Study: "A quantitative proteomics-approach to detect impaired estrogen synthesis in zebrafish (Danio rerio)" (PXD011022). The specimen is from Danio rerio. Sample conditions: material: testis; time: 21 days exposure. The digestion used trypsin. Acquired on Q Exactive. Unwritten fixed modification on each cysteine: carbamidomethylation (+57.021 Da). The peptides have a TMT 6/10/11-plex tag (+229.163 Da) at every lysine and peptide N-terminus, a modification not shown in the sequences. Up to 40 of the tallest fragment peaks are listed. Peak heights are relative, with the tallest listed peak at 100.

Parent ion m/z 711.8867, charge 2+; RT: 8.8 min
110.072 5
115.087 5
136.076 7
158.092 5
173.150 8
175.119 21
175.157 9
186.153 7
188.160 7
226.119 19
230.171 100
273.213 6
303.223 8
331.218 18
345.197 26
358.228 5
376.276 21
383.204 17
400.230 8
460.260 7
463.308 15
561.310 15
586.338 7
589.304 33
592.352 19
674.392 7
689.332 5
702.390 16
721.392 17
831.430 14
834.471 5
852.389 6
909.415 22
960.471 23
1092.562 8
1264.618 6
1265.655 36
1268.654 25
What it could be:
- TEELEESK, 99%
Theoretical neutral mass: 1421.7655 Da; Precursor mass error: -4.7 ppm; Backbone bonds with an ion: 7 of 7; Measured neutral mass: 1421.759 Da
Ions assigned: 230.171: whole tag | 589.304: b3+ | 960.471: b6+ | 376.276: y1+ | 592.352: y3+ | 331.218: b1+ | 721.392: y4+ | 702.390: b4+ | 463.308: y2+ | 561.310: a3+ | 831.430: b5+ | 303.223: a1+ | 1092.562: y7+ | 460.260: b2+ | 674.392: a4+ | 834.471: y5+